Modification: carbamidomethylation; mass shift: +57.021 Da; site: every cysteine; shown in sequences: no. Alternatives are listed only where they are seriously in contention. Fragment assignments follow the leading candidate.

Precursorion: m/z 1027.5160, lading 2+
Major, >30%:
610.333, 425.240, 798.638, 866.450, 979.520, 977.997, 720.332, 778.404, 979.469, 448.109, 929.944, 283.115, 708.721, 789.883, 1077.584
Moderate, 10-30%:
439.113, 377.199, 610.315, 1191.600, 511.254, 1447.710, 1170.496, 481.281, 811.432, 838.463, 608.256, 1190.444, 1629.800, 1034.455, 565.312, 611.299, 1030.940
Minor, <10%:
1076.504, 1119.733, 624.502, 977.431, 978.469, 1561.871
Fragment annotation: 377.20 y3; 425.24 b4; 511.25 int(PIDGQ); 610.32 b6; 720.33 y6; 778.40 b8; 977.43 y8; 978.00 y18++; 1076.50 y9; 1077.58 b11; 1629.80 y15
Top hit: VPIDGQPASIVQELDDMAR
Posterior probability: 90%
Elemental formula: C87H144N24O31S
Monoisotopic mass: 2053.0150 Da
Intensity explained: 32%
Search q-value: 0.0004
From protein: Dynamin-related GTPase (CHLRE_05g245950v5, A0A2K3DS62)
Position in protein: 152-170
Organism: Chlamydomonas reinhardtii
Precursor neutral mass: 2053.017 Da

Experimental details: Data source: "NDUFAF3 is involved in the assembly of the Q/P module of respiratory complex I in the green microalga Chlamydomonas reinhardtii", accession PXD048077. Biological source: Chlamydomonas reinhardtii. The study asks how mitochondrial complex I, including the ferredoxin bridge and carbonic anhydrase domain, is assembled in Chlamydomonas reinhardtii, focusing on the assembly factor NDUFAF3. Mitochondria from a strain with C-terminally 3xFLAG-tagged NDUFAF3 were used for anti-FLAG immunoprecipitations, compared with wild-type mitochondria. Protein G immunoprecipitations with or without TYKY antibodies were also run, and interacting proteins were identified by mass spectrometry. Sample conditions: material: purified mitochondria; extract: immunoprecipitation eluate. Proteolytic enzyme: trypsin. Instrument = Q Exactive.